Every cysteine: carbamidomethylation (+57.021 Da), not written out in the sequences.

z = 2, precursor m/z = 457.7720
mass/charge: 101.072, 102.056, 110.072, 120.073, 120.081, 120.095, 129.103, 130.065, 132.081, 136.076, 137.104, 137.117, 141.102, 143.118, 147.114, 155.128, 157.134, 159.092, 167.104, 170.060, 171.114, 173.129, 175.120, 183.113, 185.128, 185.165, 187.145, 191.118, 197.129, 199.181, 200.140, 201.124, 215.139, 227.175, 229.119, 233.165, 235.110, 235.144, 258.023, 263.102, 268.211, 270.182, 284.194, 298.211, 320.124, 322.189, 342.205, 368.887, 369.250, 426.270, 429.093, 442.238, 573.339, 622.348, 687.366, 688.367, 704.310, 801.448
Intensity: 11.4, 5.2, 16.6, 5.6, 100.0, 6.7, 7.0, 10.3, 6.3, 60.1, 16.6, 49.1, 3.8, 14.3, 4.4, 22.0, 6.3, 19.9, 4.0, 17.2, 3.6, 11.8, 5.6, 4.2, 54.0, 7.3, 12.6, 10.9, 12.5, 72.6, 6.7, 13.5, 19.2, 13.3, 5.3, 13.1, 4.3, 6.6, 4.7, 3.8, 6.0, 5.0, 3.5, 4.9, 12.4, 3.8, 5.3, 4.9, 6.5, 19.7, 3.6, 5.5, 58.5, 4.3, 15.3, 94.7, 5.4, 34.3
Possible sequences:
#1 ILDFGLAR[Label:13C(6)15N(4)], probability 65%
#2 LIDFGLAR[Label:13C(6)15N(4)], probability 15%
#3 IIDFGLAR[Label:13C(6)15N(4)], probability 15%
The I/L forms fit the peaks equally well.
Neutral mass: 913.529 Da
Marked peaks (first sequence):
mz,ion
120.081,Imm-F
143.118,int. GL-CO
171.114,int. GL
185.128,y1
199.181,a2
201.124,int. LD-CO
227.175,b2
229.119,int. LD
235.110,int. DF-CO
263.102,int. DF
320.124,int. DFG
342.205,b3
369.250,y3
426.270,y4
573.339,y5
688.367,y6
801.448,y7

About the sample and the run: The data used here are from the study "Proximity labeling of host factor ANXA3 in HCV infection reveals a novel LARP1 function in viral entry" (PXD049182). Experimental condition: organism: Homo sapiens; hepatitis C virus; strain: Huh7.5; material: cell lysate streptavidin pull-down; extract: biotinylated proteins, streptavidin enrichment, in-gel trypsin digest. The digesting enzyme was trypsin. MS instrument: Q Exactive | fragmentation: HCD.